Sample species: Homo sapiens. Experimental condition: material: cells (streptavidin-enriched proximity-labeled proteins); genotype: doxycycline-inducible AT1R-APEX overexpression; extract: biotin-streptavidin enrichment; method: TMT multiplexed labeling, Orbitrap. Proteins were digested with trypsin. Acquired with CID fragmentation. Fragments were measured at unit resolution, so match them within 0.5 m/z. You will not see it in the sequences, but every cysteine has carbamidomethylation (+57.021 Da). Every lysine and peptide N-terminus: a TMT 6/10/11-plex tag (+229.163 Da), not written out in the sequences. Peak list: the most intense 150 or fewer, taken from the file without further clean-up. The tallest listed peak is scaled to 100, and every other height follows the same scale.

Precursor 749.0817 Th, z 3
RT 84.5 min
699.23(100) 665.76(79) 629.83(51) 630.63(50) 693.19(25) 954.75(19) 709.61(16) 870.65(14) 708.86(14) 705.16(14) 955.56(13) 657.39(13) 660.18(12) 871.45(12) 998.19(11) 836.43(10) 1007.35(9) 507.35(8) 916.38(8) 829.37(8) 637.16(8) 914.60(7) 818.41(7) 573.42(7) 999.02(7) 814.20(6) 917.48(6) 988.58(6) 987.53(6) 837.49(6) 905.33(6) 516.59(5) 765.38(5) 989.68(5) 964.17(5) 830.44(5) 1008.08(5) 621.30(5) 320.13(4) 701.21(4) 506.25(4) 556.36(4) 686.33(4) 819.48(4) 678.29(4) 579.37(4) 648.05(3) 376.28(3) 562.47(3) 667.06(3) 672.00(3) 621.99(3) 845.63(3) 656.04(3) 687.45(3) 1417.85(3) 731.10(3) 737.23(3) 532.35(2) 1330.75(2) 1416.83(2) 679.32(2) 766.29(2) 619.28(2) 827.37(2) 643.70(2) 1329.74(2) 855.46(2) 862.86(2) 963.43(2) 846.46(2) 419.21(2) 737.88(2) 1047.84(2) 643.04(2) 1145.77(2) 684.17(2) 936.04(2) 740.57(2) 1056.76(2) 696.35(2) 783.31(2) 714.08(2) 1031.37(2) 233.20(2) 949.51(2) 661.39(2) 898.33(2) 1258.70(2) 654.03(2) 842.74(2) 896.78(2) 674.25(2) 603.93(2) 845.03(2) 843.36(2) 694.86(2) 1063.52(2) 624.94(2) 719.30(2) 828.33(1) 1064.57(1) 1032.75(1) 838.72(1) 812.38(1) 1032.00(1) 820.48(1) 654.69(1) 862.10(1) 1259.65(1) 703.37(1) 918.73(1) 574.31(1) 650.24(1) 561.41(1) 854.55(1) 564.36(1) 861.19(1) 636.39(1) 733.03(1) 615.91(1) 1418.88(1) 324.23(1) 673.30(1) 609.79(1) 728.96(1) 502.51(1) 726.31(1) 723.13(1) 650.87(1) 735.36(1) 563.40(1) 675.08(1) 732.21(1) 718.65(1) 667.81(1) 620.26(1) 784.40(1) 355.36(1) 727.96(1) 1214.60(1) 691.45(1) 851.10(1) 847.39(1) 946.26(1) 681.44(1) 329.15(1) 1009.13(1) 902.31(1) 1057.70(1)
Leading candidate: LNVTSTWNLASPLLSVSVD
Confidence: highly likely
Modifications: only the fixed ones; Monoisotopic mass: 2244.2205 Da; Error: +1.3 ppm; Share of listed intensity explained: 34%; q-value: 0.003; From protein: Propionyl-CoA carboxylase alpha chain, mitochondrial (PCCA, P05165); Organism: Homo sapiens; Observed mass: 2244.223 Da; Cleavage: one end was not made by the enzyme; Order taken from the database: L1-V3, S5-L9, P12-L13, V18-D19
Ion assignments: 320.13 y3 | 419.21 y4 | 506.25 y5 | 556.36 b3 | 619.28 y6 | 620.26 y6 iso1 | 629.83 b9^2 | 657.39 b4 | 665.76 b10^2 | 708.86 b11^2 | 827.37 b6-H2O | 828.33 b6-H2O iso1 | 829.37 y8 | 830.44 y8 iso1 | 836.43 y16-H2O^2 | 870.65 b14^2 | 916.38 y9 | 954.75 b16-H2O^2 | 963.43 b16^2 | 987.53 y10 | 998.19 b17-H2O^2 | 1007.35 b17^2 | 1329.74 b10 | 1416.83 b11